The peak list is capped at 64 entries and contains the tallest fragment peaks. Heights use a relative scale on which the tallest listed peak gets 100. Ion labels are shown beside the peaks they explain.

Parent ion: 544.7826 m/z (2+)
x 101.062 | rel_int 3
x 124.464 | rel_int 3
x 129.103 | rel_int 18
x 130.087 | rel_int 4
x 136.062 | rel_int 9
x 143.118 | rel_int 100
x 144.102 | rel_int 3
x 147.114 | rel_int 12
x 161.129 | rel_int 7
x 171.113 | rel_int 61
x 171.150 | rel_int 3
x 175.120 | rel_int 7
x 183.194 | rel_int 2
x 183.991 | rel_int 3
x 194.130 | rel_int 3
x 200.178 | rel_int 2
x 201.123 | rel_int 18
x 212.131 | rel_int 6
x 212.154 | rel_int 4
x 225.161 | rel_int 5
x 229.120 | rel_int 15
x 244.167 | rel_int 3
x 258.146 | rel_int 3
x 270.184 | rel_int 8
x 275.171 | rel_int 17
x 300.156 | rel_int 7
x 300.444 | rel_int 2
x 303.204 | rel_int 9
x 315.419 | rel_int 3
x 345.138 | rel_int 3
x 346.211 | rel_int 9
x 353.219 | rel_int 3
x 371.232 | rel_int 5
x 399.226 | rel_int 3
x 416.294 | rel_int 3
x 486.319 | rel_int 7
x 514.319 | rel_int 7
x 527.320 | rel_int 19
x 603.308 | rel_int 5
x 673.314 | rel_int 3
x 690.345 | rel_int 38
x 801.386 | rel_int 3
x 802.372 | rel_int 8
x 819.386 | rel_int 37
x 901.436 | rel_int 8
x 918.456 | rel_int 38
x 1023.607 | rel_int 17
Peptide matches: not identified
Observed mass: 1087.551 Da

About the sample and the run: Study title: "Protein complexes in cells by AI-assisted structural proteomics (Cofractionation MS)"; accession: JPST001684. This one is from Bacillus subtilis subsp. subtilis str. 168. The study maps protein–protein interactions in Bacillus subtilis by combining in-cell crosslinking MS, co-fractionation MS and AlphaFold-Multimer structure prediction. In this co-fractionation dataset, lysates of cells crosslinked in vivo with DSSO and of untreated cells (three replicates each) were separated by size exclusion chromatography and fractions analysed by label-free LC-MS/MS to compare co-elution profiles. Experimental condition: strain: 168. Protein digestion was performed with trypsin. Measured on Q Exactive.